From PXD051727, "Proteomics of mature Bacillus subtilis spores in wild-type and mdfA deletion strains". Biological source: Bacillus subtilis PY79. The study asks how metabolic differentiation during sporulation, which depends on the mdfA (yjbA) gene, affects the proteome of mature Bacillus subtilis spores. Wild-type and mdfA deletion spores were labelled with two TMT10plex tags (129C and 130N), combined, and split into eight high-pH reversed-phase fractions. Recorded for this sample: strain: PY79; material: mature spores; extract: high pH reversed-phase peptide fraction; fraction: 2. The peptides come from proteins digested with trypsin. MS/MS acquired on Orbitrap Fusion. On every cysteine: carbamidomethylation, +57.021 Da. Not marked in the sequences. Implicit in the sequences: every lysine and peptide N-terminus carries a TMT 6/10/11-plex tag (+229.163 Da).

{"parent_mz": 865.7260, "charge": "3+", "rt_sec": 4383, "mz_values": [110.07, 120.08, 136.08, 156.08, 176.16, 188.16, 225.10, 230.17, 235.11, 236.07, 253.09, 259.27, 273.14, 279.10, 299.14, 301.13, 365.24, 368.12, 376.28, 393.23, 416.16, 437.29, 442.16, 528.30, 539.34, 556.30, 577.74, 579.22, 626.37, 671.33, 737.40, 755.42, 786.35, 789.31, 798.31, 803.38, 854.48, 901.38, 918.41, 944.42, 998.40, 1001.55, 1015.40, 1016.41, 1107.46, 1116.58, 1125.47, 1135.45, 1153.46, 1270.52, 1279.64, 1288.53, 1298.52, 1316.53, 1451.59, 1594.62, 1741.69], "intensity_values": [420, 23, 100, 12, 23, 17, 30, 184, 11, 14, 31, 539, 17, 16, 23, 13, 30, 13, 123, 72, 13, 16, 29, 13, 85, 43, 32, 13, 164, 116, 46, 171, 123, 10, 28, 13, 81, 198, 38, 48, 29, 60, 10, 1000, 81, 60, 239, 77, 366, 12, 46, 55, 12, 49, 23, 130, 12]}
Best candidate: YYDDDDHYYDFVESYK
Match confidence: 99%
Runners-up: none found
PTMs: only the fixed ones | Formula: C115[13C]8H161N21[15N]2O39 | Monoisotopic mass: 2594.1531 Da | Bond coverage: 15 of 15 | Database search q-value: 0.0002 | Source protein: Uncharacterized protein YnzH (ynzH, O31802) | Taxon: Bacillus subtilis | Observed mass: 2594.156 Da
Peak labels: imm H = 110.07, imm F = 120.08, imm Y = 136.08, internal DH-CO = 225.10, tag ion = 230.17, internal DH = 253.09, internal HY-CO = 273.14, internal YD = 279.10, internal HY = 301.13, a1+ = 365.24, internal DDH = 368.12, y1+ = 376.28, b1+ = 393.23, internal DHY = 416.16, internal YYD = 442.16, a2+ = 528.30, y2+ = 539.34, b2+ = 556.30, internal DHYY = 579.22, y3+ = 626.37, b3+ = 671.33, y4-H2O+ = 737.40, y4+ = 755.42, b4+ = 786.35, y5+ = 854.48, b5+ = 901.38, b6-H2O+ = 998.40, y6+ = 1001.55, b6+ = 1016.41, y7+ = 1116.58, a7+ = 1125.47, b7-H2O+ = 1135.45, b7+ = 1153.46, y8+ = 1279.64, a8+ = 1288.53, b8-H2O+ = 1298.52, b8+ = 1316.53, b10+ = 1594.62, b11+ = 1741.69